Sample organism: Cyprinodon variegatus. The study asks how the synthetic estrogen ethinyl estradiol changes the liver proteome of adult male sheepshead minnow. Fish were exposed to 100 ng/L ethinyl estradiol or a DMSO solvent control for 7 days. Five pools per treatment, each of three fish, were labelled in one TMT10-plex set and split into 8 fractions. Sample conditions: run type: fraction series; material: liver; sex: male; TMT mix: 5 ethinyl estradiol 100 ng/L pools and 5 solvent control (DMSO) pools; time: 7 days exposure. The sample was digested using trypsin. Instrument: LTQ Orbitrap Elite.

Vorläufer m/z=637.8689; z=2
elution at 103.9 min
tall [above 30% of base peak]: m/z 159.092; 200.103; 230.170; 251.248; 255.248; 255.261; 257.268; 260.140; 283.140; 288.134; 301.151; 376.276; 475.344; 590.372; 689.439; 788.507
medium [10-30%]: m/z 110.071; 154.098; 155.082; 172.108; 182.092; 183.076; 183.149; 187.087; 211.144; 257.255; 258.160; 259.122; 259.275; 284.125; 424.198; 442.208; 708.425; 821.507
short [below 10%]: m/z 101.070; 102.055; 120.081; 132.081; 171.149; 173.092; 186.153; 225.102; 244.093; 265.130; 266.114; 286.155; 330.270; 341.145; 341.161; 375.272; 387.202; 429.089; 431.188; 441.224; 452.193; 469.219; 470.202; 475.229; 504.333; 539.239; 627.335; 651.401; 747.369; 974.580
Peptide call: QATWVVDVK[TMT6plex]
Reliability: 99%
Calculated mass: 1273.7233 Da | Matched intensity: 58% | Bonds covered: 7 of 8 | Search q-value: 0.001 | Species: Cyprinodon variegatus
Fragment assignments: 689.44 (y4) | 159.09 (immonium W) | 475.34 (y2) | 376.28 (y1) | 590.37 (y3) | 230.17 (cleaved tag) | 788.51 (y5) | 200.10 (b2) | 283.14 (b3-H2O) | 301.15 (b3) | 288.13 (internal-TW) | 260.14 (internal-TW-CO) | 155.08 (internal-AT-H2O) | 172.11 (a2) | 182.09 (b2-H2O) | 284.13 (b3-NH3) | 183.08 (b2-NH3) | 258.16 (internal-WV-CO) | 974.58 (y6) | 101.07 (a1) | 173.09 (internal-AT) | 469.22 (b4-H2O) | 286.16 (internal-WV) | 470.20 (b4-NH3) | 387.20 (internal-TWV)